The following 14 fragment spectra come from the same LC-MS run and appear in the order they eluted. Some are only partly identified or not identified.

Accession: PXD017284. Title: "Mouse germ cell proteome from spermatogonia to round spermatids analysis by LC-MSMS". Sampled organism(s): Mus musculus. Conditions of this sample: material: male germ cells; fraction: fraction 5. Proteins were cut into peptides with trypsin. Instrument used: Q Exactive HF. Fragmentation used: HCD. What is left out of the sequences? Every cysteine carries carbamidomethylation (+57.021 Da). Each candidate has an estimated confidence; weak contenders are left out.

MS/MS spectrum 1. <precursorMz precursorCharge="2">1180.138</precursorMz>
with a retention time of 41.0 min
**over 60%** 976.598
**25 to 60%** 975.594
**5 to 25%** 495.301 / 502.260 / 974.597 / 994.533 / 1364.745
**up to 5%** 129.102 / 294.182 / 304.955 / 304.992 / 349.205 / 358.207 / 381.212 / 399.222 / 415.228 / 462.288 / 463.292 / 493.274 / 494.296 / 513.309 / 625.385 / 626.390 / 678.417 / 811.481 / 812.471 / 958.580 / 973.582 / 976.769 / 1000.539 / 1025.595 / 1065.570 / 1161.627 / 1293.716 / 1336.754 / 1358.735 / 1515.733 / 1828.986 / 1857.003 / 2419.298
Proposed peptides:
1) LSAVSSRPTTPPVAPPQAVSGPNK via the M+1 peak (90%)
Mods: none | Protein match: Transcription initiation factor TFIID subunit 9B (Taf9b, Q6NZA9) | Observed mass: 2358.261 Da (M+1 peak)
Assigned peaks: 129.102 is y1-H2O; 358.207 is y3; 415.228 is y4; 502.260 is y5; 994.533 is y10; 1000.539 is b10; 1065.570 is y11; 1293.716 is b13; 1336.754 is a14; 1358.735 is y14; 1364.745 is b14; 1857.003 is b19

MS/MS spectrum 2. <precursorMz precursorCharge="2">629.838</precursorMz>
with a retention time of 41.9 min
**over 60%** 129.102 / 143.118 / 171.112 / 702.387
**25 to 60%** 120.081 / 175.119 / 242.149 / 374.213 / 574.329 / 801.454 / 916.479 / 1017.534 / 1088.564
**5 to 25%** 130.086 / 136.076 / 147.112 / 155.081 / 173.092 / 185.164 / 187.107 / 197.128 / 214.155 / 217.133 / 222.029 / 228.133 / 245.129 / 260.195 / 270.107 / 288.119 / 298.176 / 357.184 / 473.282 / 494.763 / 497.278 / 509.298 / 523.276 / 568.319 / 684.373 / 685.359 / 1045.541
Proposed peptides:
1) GLATDVQTVAQR (99%)
Mods: none | Protein match: Proteasome subunit beta type-3 (Psmb3, Q9R1P1) | Observed mass: 1257.661 Da
Assigned peaks: 143.118 is a2; 155.081 is int(AT-H2O); 171.112 is b2; 173.092 is int(AT); 175.119 is y1; 214.155 is a3; 228.133 is int(VQ); 242.149 is b3; 270.107 is int(ATD-H2O); 288.119 is int(ATD); 357.184 is y3-NH3; 374.213 is y3; 473.282 is y4; 574.329 is y5; 684.373 is y6-H2O; 702.387 is y6; 801.454 is y7; 916.479 is y8; 1017.534 is y9; 1088.564 is y10

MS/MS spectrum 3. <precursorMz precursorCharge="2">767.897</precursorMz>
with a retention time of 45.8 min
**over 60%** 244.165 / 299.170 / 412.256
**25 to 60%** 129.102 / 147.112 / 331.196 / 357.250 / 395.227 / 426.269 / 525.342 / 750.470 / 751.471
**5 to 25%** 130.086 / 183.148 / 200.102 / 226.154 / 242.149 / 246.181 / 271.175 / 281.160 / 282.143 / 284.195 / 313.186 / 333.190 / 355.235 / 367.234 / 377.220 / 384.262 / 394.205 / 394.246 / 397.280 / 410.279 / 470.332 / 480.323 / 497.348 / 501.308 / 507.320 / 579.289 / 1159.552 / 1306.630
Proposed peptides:
1) KVFGTHLMQDMVK via the M+1 peak (85%)
Mods: none | Protein match: N-alpha-acetyltransferase 35, NatC auxiliary subunit (Naa35, Q6PHQ8) | Observed mass: 1533.779 Da (M+1 peak)
Assigned peaks: 129.102 is y1-H2O; 130.086 is y1-NH3; 147.112 is y1; 246.181 is y2; 377.220 is y3; 579.289 is b10 2+; 1159.552 is y10; 1306.630 is y11

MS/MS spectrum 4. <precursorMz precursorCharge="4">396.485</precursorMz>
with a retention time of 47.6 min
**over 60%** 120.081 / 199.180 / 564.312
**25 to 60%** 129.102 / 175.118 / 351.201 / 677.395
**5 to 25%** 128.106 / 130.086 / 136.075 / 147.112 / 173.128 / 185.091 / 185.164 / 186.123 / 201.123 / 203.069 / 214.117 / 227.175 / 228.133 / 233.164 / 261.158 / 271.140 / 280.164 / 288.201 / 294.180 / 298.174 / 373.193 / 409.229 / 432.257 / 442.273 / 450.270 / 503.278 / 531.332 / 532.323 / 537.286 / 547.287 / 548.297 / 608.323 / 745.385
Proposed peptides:
1) LLVTPSLLHAQPHR via the M+1 peak (90%)
Mods: none | Protein match: Round spermatid basic protein 1-like (Rsbn1l, D3Z0K6) | Observed mass: 1581.911 Da (M+1 peak)
Assigned peaks: 175.118 is y1; 199.180 is a2; 227.175 is b2; 280.164 is int(VTP-H2O); 298.174 is int(VTP); 373.193 is y6 2+; 409.229 is y3; 537.286 is y4; 608.323 is y5; 745.385 is y6

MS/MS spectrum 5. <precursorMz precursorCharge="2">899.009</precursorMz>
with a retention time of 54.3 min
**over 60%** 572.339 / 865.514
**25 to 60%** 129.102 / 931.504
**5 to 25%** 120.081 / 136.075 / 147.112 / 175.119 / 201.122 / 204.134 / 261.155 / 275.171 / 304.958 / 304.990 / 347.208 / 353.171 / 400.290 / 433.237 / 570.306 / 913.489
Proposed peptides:
1) KSLVSESTVPPVPTLGGK via the M+1 peak (90%)
Mods: none | Protein match: Zinc finger CW-type PWWP domain protein 1 (Zcwpw1, Q6IR42) | Observed mass: 1796.003 Da (M+1 peak)
Assigned peaks: 129.102 is y1-H2O; 147.112 is y1; 201.122 is int(SL); 204.134 is y2; 261.155 is y3; 572.339 is y6; 865.514 is y9; 913.489 is b9-H2O; 931.504 is b9

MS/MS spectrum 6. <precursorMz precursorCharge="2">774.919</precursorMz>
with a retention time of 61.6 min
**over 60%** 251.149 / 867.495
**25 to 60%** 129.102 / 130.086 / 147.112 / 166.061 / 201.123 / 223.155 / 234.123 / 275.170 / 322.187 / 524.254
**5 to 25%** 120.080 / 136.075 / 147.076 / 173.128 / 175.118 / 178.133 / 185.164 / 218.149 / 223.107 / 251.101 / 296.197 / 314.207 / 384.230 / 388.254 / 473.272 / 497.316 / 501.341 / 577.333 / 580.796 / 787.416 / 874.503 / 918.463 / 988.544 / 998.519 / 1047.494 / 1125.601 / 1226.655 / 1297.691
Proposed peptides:
1) LHATHNLMELLGAK via the M+1 peak (99%)
Mods: none | Protein match: E3 ubiquitin-protein ligase SHPRH (Shprh, Q7TPQ3) | Observed mass: 1547.823 Da (M+1 peak)
Assigned peaks: 129.102 is y1-H2O; 130.086 is y1-NH3; 147.112 is y1; 201.123 is y2-NH3; 218.149 is y2; 223.155 is a2; 251.149 is b2; 275.170 is y3; 322.187 is b3; 388.254 is y4; 501.341 is y5; 524.254 is b9 2+; 580.796 is b10 2+; 787.416 is b7; 874.503 is y8; 918.463 is b8; 988.544 is y9; 1047.494 is b9; 1125.601 is y10; 1226.655 is y11; 1297.691 is y12

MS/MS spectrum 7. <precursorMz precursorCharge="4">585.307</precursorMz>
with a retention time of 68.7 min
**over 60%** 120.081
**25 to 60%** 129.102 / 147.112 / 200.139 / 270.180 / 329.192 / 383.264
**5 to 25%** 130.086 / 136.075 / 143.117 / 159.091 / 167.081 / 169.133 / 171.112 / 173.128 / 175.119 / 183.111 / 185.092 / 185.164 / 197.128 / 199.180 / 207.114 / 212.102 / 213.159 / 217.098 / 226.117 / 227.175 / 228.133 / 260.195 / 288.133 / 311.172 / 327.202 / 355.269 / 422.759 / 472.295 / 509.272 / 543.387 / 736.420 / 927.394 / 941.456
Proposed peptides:
1) HLRPGGILVLEPQPWSSYCK via the M+1 peak (60%)
Observed mass: 2337.199 Da (M+1 peak)
Assigned peaks: 129.102 is y1-H2O; 130.086 is y1-NH3; 136.075 is immonium Y; 147.112 is y1; 159.091 is immonium W; 422.759 is b8 2+; 472.295 is b9 2+; 927.394 is y7

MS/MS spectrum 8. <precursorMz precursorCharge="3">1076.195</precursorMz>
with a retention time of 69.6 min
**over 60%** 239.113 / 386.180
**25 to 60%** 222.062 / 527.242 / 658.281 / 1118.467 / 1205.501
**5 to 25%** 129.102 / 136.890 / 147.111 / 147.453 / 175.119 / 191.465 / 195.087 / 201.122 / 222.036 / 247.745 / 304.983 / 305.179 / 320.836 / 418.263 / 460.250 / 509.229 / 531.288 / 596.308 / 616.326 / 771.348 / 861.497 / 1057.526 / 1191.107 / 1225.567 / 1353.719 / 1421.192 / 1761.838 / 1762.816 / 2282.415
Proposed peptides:
1) THFPLGPNPFVEKPQAFISPQSCDAQGQK via the M+1 peak (90%)
Mods: only the fixed ones | Protein match: Calpain-7 (Capn7, Q9R1S8) | Observed mass: 3225.563 Da (M+1 peak)
Assigned peaks: 129.102 is y1-H2O; 147.111 is y1; 201.122 is int(IS); 239.113 is b2; 386.180 is b3; 460.250 is y4; 531.288 is y5; 596.308 is b5; 1118.467 is y10; 1205.501 is y11; 1761.838 is y16

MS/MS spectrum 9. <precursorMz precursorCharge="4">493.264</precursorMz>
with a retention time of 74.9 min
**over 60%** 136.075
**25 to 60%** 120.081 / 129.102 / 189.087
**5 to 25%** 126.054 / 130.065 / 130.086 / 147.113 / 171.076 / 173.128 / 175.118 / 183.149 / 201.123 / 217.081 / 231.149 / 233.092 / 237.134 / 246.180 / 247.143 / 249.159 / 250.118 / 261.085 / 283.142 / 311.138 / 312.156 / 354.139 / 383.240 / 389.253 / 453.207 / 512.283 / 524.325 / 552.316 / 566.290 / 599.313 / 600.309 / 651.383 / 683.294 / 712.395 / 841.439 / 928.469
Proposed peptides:
1) KIFYVNYLSELSEHVK via the M+1 peak (99%)
Mods: none | Protein match: Rho GTPase-activating protein 1 (Arhgap1, Q5FWK3) | Observed mass: 1969.027 Da (M+1 peak)
Assigned peaks: 120.081 is immonium F; 129.102 is y1-H2O; 130.086 is y1-NH3; 136.075 is immonium Y; 147.113 is y1; 173.128 is int(LS-CO); 189.087 is int(SE-CO); 201.123 is int(LS); 217.081 is int(SE); 237.134 is int(HV); 246.180 is y2; 283.142 is int(FY-CO); 311.138 is int(FY); 354.139 is int(SEH); 383.240 is y3; 389.253 is b3; 453.207 is int(SEHV); 512.283 is y4; 524.325 is a4; 552.316 is b4; 599.313 is y5; 651.383 is b5; 712.395 is y6; 841.439 is y7; 928.469 is y8

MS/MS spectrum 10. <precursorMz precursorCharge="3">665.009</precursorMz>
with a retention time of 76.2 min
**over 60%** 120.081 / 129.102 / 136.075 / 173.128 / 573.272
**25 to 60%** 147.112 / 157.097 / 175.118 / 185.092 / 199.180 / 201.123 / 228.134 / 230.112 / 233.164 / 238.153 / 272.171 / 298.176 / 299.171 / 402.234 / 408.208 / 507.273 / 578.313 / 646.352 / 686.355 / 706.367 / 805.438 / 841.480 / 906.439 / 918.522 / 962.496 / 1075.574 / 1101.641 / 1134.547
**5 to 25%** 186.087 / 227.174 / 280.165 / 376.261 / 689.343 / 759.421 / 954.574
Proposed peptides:
1) SPLYGQLVDLGYLSSSHR via the M+1 peak (90%)
Mods: none | Protein match: Dual serine/threonine and tyrosine protein kinase (Dstyk, Q6XUX1) | Observed mass: 1992.005 Da (M+1 peak)
Assigned peaks: 136.075 is immonium Y; 157.097 is a2; 175.118 is y1; 185.092 is b2; 280.165 is b3-H2O; 298.176 is b3; 299.171 is int(GQL); 573.272 is y5; 686.355 is y6; 906.439 is y8; 1134.547 is y10

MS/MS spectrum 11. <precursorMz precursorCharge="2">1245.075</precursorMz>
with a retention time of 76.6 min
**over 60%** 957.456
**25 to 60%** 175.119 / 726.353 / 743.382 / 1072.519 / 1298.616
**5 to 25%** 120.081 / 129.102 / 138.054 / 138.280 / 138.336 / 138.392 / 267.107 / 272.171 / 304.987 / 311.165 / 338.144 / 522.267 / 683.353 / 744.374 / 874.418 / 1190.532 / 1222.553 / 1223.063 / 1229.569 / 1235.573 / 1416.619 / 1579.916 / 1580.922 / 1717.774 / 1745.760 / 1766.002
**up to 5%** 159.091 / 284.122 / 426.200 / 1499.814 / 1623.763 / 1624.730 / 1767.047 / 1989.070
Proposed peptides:
1) FGSPADSWWRPEPTMPPTSWR via the M+1 peak (90%)
Mods: none | Observed mass: 2488.135 Da (M+1 peak)
Assigned peaks: 120.081 is immonium F; 159.091 is immonium W; 175.119 is y1; 284.122 is int(PAD); 726.353 is y6-NH3; 743.382 is y6; 874.418 is y7; 957.456 is y15 2+; 1072.519 is y9; 1190.532 is b10; 1235.573 is precursor-H2O 2+; 1298.616 is y11; 1416.619 is b12; 1623.763 is y13-NH3; 1717.774 is a15; 1745.760 is b15

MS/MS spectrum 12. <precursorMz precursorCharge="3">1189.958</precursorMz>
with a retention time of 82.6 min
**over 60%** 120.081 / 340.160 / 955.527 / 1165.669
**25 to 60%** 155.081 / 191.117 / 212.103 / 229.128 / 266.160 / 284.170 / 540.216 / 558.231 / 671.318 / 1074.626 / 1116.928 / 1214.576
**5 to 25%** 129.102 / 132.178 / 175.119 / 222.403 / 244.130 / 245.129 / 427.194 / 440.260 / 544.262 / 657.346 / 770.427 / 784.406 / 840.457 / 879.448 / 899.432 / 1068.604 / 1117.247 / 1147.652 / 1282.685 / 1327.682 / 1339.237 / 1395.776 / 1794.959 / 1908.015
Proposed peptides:
1) AFPGGQSMILDSEVLLIDNNTGKPLPFGTLGVHK via the M+2 peak (90%)
Mods: none | Protein match: DNA ligase 3 (Lig3, P97386) | Observed mass: 3566.852 Da (M+2 peak)
Assigned peaks: 120.081 is immonium F; 129.102 is y1-H2O; 191.117 is a2; 212.103 is int(PGG); 266.160 is y2-H2O; 284.170 is y2; 340.160 is int(PGGQ); 427.194 is int(PGGQS); 440.260 is y4; 558.231 is int(PGGQSM); 840.457 is y16 2+; 955.527 is y9; 1068.604 is y10; 1147.652 is y11-H2O; 1165.669 is y11; 1282.685 is y24 2+; 1339.237 is y25 2+; 1395.776 is y26 2+; 1794.959 is y17; 1908.015 is y18

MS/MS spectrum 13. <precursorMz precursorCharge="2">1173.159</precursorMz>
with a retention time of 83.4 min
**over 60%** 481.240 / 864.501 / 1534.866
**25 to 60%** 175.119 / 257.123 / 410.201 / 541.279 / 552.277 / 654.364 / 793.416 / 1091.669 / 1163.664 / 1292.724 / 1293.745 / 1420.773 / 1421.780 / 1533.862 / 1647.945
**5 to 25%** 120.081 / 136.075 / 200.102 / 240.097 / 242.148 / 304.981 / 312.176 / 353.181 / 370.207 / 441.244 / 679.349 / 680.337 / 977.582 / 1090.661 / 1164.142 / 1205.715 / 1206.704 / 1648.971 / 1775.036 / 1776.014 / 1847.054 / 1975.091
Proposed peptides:
1) QQLGAAQILQSDLLPILTQHR via the M+2 peak (65%)
2) QQLGAAQILQ(deam)SDLLPILTQHR via the M+1 peak (35%)
Deamidation and a 13C precursor both add about 1 Da.
Protein match: Protein timeless homolog (Timeless, Q9R1X4) | Observed mass: 2344.303 Da (M+2 peak)
Assigned peaks (top candidate): 175.119 is y1; 200.102 is int(AQ); 240.097 is b2-NH3; 242.148 is int(QL); 257.123 is b2; 312.176 is y2; 353.181 is b3-NH3; 370.207 is b3; 410.201 is b4-NH3; 481.240 is b5-NH3; 541.279 is y4; 552.277 is b6-NH3; 654.364 is y5; 679.349 is b7-H2O; 680.337 is b7-NH3; 793.416 is b8-NH3; 864.501 is y7; 977.582 is y8; 1090.661 is y9; 1091.669 is y9 M+1; 1292.724 is y11; 1420.773 is y12; 1421.780 is y12 M+1; 1533.862 is y13; 1534.866 is y13 M+1

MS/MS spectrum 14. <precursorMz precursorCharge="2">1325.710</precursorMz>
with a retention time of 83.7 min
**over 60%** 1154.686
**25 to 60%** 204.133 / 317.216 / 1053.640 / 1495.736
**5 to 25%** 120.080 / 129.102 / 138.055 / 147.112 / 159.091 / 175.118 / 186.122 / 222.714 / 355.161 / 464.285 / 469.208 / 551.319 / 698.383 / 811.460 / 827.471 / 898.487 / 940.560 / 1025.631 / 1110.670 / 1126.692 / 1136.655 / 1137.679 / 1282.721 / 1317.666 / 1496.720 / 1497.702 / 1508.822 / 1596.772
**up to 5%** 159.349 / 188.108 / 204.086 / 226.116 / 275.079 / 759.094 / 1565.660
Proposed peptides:
1) RVTNVGSLLLTPQENESLFSFLGK via the M+1 peak (99%)
Mods: none | Protein match: Actin nucleation-promoting factor WASL (Wasl, Q91YD9) | Observed mass: 2649.405 Da (M+1 peak)
Assigned peaks: 120.080 is immonium F; 129.102 is y1-H2O; 147.112 is y1; 186.122 is y2-H2O; 204.133 is y2; 226.116 is int(PQ); 317.216 is y3; 355.161 is int(PQE); 464.285 is y4; 551.319 is y5; 698.383 is y6; 811.460 is y7; 827.471 is b8; 898.487 is y8; 940.560 is b9; 1053.640 is b10; 1126.692 is a11; 1137.679 is b11-NH3; 1154.686 is b11; 1495.736 is y13; 1508.822 is b14; 1596.772 is y14